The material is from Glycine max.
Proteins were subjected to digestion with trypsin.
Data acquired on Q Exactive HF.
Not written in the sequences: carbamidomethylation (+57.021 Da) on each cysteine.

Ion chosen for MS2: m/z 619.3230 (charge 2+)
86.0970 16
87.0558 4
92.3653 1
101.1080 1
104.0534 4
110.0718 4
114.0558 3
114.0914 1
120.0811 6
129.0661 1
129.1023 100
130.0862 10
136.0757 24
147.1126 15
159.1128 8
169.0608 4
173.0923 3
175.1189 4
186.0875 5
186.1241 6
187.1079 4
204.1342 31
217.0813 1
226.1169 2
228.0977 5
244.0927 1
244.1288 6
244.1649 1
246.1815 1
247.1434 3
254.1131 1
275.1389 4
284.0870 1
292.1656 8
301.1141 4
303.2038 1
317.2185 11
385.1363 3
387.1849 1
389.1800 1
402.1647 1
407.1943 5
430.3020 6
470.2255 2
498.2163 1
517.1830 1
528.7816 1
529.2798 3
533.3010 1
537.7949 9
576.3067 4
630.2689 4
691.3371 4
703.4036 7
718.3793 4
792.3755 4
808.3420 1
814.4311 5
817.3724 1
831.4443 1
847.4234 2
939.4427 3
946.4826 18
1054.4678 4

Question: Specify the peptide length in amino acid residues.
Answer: Number of residues: 11.

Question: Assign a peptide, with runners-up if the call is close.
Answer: YKDQGTDLLGK (prob. 99%)

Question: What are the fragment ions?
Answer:
| m/z | ion |
|---|---|
| 86.0970 | immonium L/I |
| 101.1080 | immonium K |
| 129.1023 | y1-H2O |
| 130.0862 | y1-NH3 |
| 136.0757 | immonium Y |
| 147.1126 | y1 |
| 186.0875 | internal-QG |
| 186.1241 | y2-H2O |
| 187.1079 | y2-NH3 |
| 204.1342 | y2 |
| 217.0813 | internal-TD |
| 244.0927 | internal-DQ |
| 244.1288 | internal-KD |
| 275.1389 | b2-NH3 |
| 292.1656 | b2 |
| 301.1141 | internal-DQG |
| 317.2185 | y3 |
| 387.1849 | internal-GTDL |
| 389.1800 | b3-H2O |
| 402.1647 | internal-DQGT |
| 407.1943 | b3 |
| 430.3020 | y4 |
| 529.2798 | y10-NH3^2 |
| 537.7949 | y10^2 |
| 703.4036 | y7 |
| 808.3420 | b7 |
| 814.4311 | y8-NH3 |
| 946.4826 | y9 |

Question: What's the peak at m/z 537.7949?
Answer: m/z 537.7949 = y10^2; the last 10 residues (KDQGTDLLGK), charge 2+.

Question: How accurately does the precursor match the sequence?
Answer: m/z calculated: 619.3248. Resulting error: -2.9 ppm.

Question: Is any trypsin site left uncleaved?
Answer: Missed cleavage count: 1; located after K2.